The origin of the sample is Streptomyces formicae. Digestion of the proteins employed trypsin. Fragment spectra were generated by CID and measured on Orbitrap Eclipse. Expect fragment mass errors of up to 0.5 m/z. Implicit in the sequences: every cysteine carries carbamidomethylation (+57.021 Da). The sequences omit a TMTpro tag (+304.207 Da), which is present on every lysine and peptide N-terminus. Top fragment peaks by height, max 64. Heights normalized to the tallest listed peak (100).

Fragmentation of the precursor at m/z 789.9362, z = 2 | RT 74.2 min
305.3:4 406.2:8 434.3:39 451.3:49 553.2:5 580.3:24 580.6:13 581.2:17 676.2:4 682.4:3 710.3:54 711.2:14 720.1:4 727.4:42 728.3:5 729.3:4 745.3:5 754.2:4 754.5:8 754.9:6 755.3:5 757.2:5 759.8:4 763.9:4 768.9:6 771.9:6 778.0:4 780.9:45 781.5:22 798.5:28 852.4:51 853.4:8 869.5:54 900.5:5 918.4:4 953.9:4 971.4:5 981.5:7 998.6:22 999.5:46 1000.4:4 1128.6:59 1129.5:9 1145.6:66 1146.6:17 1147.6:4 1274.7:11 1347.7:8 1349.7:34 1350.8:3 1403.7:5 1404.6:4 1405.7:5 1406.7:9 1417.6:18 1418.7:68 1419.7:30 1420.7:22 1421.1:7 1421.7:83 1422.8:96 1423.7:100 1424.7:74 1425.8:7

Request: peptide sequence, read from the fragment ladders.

Precursor m/z 789.9362, charge 2+, neutral mass 1577.858 Da.

y ions in order from the C-terminus, measured from water plus a proton (19.018):
y1 451.3: +432.3 = K(+304.21)
y2 580.3: +129.0 = E
y3 727.4: +147.1 = F
y4 798.5: +71.1 = A
y5 869.5: +71.0 = A
y6 998.6: +129.1 = E
y7 1145.6: +147.0 = F
The gap from the last y ion to the whole peptide (MH+) is 433.3, which corresponds to E with the terminal +304.21

b series, read from the N-terminus, starting from a proton (1.007):
b1 434.3: +433.3 = E with the terminal +304.21
b3 710.3: +276.0 = maybe E + F, or E + M(+15.99), or L/I + Y; order not shown
b5 852.4: +142.1 = maybe A + A
b6 999.5: +147.1 = F
b7 1128.6: +129.1 = E
What is left from the last b ion to MH+ less water: 432.3 = K(+304.21)

The peptide comes out as EFEAAFEK, calculated mass 1577.859 Da.

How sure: secure
Peak labels: [(406.2, "a(1)"), (434.3, "b(1)"), (451.3, "y(1)"), (553.2, "a(2)"), (580.3, "y(2)"), (682.4, "a(3)"), (710.3, "b(3)"), (711.2, "b(3) 13C"), (727.4, "y(3)"), (728.3, "y(3) 13C"), (780.9, "precursor-H2O++"), (798.5, "y(4)"), (852.4, "b(5)"), (853.4, "b(5) 13C"), (869.5, "y(5)"), (998.6, "y(6)"), (999.5, "b(6)"), (1000.4, "b(6) 13C"), (1128.6, "b(7)"), (1129.5, "b(7) 13C"), (1145.6, "y(7)"), (1146.6, "y(7) 13C")]